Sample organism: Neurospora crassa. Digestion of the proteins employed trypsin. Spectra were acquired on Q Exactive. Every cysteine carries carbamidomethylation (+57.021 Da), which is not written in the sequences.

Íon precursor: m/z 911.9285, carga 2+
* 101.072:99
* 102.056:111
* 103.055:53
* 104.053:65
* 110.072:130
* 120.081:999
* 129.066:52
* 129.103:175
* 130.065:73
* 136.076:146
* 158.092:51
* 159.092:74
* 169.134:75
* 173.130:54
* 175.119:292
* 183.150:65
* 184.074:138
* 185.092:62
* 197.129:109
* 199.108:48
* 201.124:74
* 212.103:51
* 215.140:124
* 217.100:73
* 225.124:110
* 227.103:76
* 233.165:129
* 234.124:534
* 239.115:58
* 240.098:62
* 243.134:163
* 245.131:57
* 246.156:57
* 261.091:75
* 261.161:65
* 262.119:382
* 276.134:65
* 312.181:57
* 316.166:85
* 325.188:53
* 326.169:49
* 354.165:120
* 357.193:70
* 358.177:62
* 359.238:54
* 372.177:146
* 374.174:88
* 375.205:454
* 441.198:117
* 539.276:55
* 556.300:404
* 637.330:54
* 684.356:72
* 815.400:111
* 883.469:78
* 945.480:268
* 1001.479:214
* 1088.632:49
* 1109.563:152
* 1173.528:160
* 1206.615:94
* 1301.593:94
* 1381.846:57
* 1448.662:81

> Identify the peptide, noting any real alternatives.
{"NFLFQGDWMQPFHR": "confident"}

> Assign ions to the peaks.
| m/z | ion |
|---|---|
| 101.07 | imm Q |
| 104.05 | imm M |
| 110.07 | imm H |
| 120.08 | imm F |
| 158.09 | y1-NH3 |
| 159.09 | imm W |
| 175.12 | y1 |
| 233.17 | internal-FL-CO |
| 234.12 | a2 |
| 245.13 | internal-PF |
| 261.16 | internal-FL |
| 262.12 | b2 |
| 276.13 | internal-FQ |
| 312.18 | y2 |
| 357.19 | b3-H2O |
| 358.18 | b3-NH3 |
| 375.21 | b3 |
| 539.28 | y4-NH3 |
| 556.30 | y4 |
| 684.36 | y5 |
| 815.40 | y6 |
| 1001.48 | y7 |
| 1173.53 | y9 |
| 1301.59 | y10 |
| 1448.66 | y11 |

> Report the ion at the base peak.
m/z 120.081 corresponds to imm F, i.e. the immonium ion of phenylalanine.

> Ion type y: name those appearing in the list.
y1, y2, y4, y5, y6, y7, y9, y10 and y11.

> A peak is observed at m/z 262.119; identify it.
The peak at m/z 262.119 comes from b2, that is, the first 2 residues (NF), charge 1+.

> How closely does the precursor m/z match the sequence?
Compared with the calculated m/z (911.9277), the error amounts to +0.8 ppm.